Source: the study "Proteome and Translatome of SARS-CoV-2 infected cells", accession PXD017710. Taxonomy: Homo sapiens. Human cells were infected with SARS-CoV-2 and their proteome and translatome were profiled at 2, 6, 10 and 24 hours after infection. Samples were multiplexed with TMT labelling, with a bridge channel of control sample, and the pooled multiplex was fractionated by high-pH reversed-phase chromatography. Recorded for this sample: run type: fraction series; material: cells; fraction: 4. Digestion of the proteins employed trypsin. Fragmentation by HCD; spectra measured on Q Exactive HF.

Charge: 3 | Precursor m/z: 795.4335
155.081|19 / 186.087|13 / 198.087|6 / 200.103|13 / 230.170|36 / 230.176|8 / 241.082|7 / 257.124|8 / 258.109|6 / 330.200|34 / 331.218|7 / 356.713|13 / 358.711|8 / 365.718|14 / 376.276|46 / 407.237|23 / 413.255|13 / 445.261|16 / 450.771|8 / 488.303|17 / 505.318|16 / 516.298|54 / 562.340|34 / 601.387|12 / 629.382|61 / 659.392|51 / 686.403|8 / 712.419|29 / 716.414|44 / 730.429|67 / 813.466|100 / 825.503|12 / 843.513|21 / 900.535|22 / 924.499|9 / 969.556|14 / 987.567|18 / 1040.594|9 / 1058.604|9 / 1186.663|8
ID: [+229.1629]-TNAITLGSAQAGQEPGPGEK[+229.1629] (0.99)
Monoisotopic mass: 2383.2749 Da; Mass error: +1.6 ppm; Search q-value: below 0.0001; Species: Homo sapiens
Identified fragments: [(155.081, "int PG"), (186.087, "int NA"), (200.103, "int AQ"), (230.170, "intact tag"), (257.124, "int QAG"), (258.109, "int QE"), (330.200, "y4^2"), (331.218, "b1"), (358.711, "y5^2"), (376.276, "y1"), (407.237, "y6^2"), (445.261, "b2"), (488.303, "a3"), (505.318, "y2"), (516.298, "b3"), (562.340, "y3"), (601.387, "a4"), (629.382, "b4"), (659.392, "y4"), (712.419, "b5-H2O"), (716.414, "y5"), (730.429, "b5"), (813.466, "y6"), (825.503, "b6-H2O"), (843.513, "b6"), (900.535, "b7"), (924.499, "y7-H2O"), (969.556, "b8-H2O"), (987.567, "b8"), (1040.594, "b9-H2O"), (1058.604, "b9"), (1186.663, "b10")]